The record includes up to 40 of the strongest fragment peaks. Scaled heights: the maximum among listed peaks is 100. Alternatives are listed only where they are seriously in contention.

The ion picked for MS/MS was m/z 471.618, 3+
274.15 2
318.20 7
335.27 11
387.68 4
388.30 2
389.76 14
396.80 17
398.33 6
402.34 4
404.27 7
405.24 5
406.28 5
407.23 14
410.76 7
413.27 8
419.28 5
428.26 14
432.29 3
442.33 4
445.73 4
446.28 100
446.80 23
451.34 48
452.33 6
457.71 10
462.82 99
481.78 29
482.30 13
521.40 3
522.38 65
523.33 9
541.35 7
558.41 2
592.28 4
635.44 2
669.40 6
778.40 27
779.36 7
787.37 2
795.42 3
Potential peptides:
- (+304.21)-SAEWLAK(+304.21) 0.90
- (+304.21)-TWEGLAK(+304.21) 0.05
Formula: C53[13C]14H107N11[15N]4O17 | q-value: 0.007 | Taxon: Streptomyces formicae | Order not shown by the fragments: S1-E3
Peak labels (first sequence): b4²⁺ = 389.76, b5²⁺ = 446.28, y1 = 451.34, y1 M+1 = 452.33, b6²⁺ = 481.78, y2 = 522.38, y2 M+1 = 523.33, b3 = 592.28, y3 = 635.44, b4 = 778.40, b4 M+1 = 779.36

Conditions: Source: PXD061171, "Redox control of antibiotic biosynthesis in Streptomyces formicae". The sample was prepared from Streptomyces formicae. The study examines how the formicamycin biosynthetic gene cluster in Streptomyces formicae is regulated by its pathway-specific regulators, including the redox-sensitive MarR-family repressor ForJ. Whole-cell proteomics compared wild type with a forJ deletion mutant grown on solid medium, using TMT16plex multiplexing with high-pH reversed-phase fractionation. Experimental condition: material: whole-cell biomass; medium: SFM agar; time: 5 days growth. Cleaved with trypsin. Instrument used: Orbitrap Eclipse. Fragmentation used: CID. MS2 resolution: low (0.5 m/z tolerance).